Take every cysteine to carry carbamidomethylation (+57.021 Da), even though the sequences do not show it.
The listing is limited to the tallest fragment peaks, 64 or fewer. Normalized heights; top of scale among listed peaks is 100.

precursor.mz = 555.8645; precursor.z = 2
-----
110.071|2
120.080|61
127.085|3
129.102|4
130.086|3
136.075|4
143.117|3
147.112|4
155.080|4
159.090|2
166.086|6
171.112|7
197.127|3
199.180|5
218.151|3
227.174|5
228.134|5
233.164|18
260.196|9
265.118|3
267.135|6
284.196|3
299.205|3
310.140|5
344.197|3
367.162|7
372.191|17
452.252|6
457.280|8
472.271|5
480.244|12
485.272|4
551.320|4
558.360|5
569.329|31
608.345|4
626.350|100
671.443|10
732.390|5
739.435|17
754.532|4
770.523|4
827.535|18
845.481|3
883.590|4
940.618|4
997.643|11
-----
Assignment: IGLGVILNLAK (prob. 99%)
PTMs: none
Calculated mass: 1109.7172 Da
Share of listed intensity explained: 17%
Backbone bonds with an ion: 8 of 10
Protein match: NAD(+) hydrolase SARM1 (SARM1, Q6SZW1)
Protein positions: 163-173
Neutral mass: 1109.714 Da
Residues the ladder does not order: L7-L9
Annotation:
-----
110.071|2 (none)
120.080|61 (none)
127.085|3 (none)
129.102|4 (y1-H2O)
130.086|3 (y1-NH3)
136.075|4 (none)
143.117|3 (a2)
147.112|4 (y1)
155.080|4 (none)
159.090|2 (none)
166.086|6 (none)
171.112|7 (b2)
197.127|3 (none)
199.180|5 (none)
218.151|3 (y2)
227.174|5 (none)
228.134|5 (none)
233.164|18 (none)
260.196|9 (none)
265.118|3 (none)
267.135|6 (none)
284.196|3 (b3)
299.205|3 (none)
310.140|5 (none)
344.197|3 (none)
367.162|7 (none)
372.191|17 (none)
452.252|6 (none)
457.280|8 (none)
472.271|5 (none)
480.244|12 (none)
485.272|4 (none)
551.320|4 (none)
558.360|5 (y5)
569.329|31 (none)
608.345|4 (none)
626.350|100 (none)
671.443|10 (y6)
732.390|5 (none)
739.435|17 (none)
754.532|4 (none)
770.523|4 (y7)
827.535|18 (y8)
845.481|3 (none)
883.590|4 (none)
940.618|4 (y9)
997.643|11 (y10)
-----

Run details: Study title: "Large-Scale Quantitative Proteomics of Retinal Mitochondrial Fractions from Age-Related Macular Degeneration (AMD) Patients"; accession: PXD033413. This one is from Homo sapiens. Sample details: material: retinal pigment epithelium, organelle-enriched fraction; clinical group: early AMD (Minnesota Grading System stage 2). Proteolysis: trypsin. Acquired on Orbitrap Fusion Lumos.